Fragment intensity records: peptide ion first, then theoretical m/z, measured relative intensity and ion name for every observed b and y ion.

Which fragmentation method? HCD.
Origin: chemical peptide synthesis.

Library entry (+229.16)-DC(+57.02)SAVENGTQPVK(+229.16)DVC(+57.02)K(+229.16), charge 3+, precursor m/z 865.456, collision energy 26
345.197	400	b_1
376.276	260	y_1
505.228	190	b_2
536.306	370	y_2
554.333	180	y_5++
592.260	280	b_3
603.868	20	y_6++
652.394	999	y_7++
663.297	719	b_4
716.423	110	y_8++
750.402	420	y_4
762.365	709	b_5
766.947	70	y_9++
795.458	180	y_10++
852.479	160	y_11++
891.408	509	b_6
917.001	130	y_12++
922.982	120	b_13++
966.535	80	y_13++
980.496	390	b_14++
1002.053	60	y_14++
1005.451	250	b_7
1030.030	60	b_15++
1045.569	60	y_15++
1062.472	150	b_8
1107.660	230	y_5
1110.046	40	b_16++
1125.585	80	y_16++
1163.520	210	b_9
1206.728	70	y_6
1291.579	290	b_10
1303.781	490	y_7
1388.631	10	b_11
1431.839	30	y_8
1487.700	50	b_12
1532.887	10	y_9
1703.951	20	y_11
1832.994	20	y_12

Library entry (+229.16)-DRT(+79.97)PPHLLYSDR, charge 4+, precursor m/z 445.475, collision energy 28
175.119	210	y_1
251.153	70	b_2++
270.624	20	y_4++
290.146	20	y_2
327.166	30	y_5++
338.497	190	b_6+++
341.660	819	b_3++
345.197	40	b_1
376.192	150	b_7+++
377.178	270	y_3
383.708	20	y_6++
413.886	30	b_8+++
438.713	30	b_5++
452.238	200	y_7++
500.764	120	y_8++
507.242	999	b_6++
535.594	10	b_11+++
540.241	959	y_4
549.291	689	y_9++
563.784	230	b_7++
620.326	50	b_8++
653.325	470	y_5
682.312	10	b_3
766.409	90	y_6
903.468	20	y_7
1000.521	20	y_8

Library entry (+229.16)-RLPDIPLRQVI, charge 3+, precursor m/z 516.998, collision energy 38
132.102	30	y_1
193.639	60	b_1++
231.170	20	y_2
250.181	20	b_2++
356.221	999	b_4++
363.237	50	y_6++
386.271	20	b_1
412.763	100	b_5++
461.290	30	b_6++
515.330	30	y_4
517.832	70	b_7++
595.882	50	b_8++
628.414	30	y_5
659.911	10	b_9++
711.435	40	b_4
725.467	310	y_6
824.519	10	b_5
838.551	210	y_7
1050.631	20	y_9

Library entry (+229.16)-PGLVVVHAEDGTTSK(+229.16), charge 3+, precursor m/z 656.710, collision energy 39
376.276	200	y_1
384.244	50	b_2
463.308	270	y_2
466.300	390	b_7++
497.328	330	b_3
501.819	160	b_8++
564.355	250	y_3
566.340	90	b_9++
587.799	100	y_9++
596.397	759	b_4
623.853	80	b_10++
652.364	40	b_11++
665.403	120	y_4
695.465	999	b_5
722.425	400	y_5
794.534	859	b_6
837.452	220	y_6
931.593	20	b_7
966.494	230	y_7
1037.531	260	y_8
1174.590	50	y_9
1273.659	10	y_10

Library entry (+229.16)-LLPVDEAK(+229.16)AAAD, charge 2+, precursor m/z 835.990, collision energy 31
343.254	666	b_1
456.338	999	b_2
662.916	111	b_8++
698.434	333	b_9++
733.953	333	b_10++
767.486	222	b_5
769.471	333	b_11++
904.494	222	y_7
1215.642	666	y_10
1328.726	111	y_11

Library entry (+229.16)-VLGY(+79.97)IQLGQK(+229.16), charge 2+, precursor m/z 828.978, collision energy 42
329.239	939	b_1
376.276	999	y_1
442.323	400	b_2
499.344	380	b_3
504.334	160	y_2
561.356	490	y_3
674.440	250	y_4
742.374	340	b_4
802.498	130	y_5
855.458	100	b_5
915.582	70	y_6
983.516	140	b_6
1096.600	40	b_7
1328.718	30	y_9

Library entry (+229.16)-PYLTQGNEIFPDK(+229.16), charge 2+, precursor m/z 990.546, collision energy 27
376.276	999	y_1
490.286	190	b_2
491.303	60	y_2
588.355	779	y_3
603.370	250	b_3
704.418	140	b_4
735.424	260	y_4
832.477	130	b_5
848.508	90	y_5
889.498	40	b_6
977.551	30	y_6
1003.541	50	b_7
1091.593	20	y_7
1132.584	90	b_8
1148.615	70	y_8
1245.668	110	b_9
1276.673	30	y_9
1377.721	50	y_10
1392.736	110	b_10
1490.805	20	y_11
1604.816	40	b_12

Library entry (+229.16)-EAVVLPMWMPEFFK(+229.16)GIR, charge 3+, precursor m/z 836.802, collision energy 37
175.119	200	y_1
288.203	20	y_2
345.224	30	y_3
359.213	220	b_1
430.250	320	b_2
498.813	110	y_6++
529.318	609	b_3
563.335	10	y_7++
611.861	420	y_8++
628.387	909	b_4
677.381	130	y_9++
702.482	30	y_4
741.471	999	b_5
770.421	70	y_10++
835.941	20	y_11++
838.524	60	b_6
849.551	40	y_5
884.467	150	y_12++
941.009	30	y_13++
969.564	280	b_7
996.619	60	y_6
1125.662	20	y_7
1155.643	20	b_8
1222.715	470	y_8
1353.755	90	y_9
1539.834	30	y_10
1767.928	40	y_12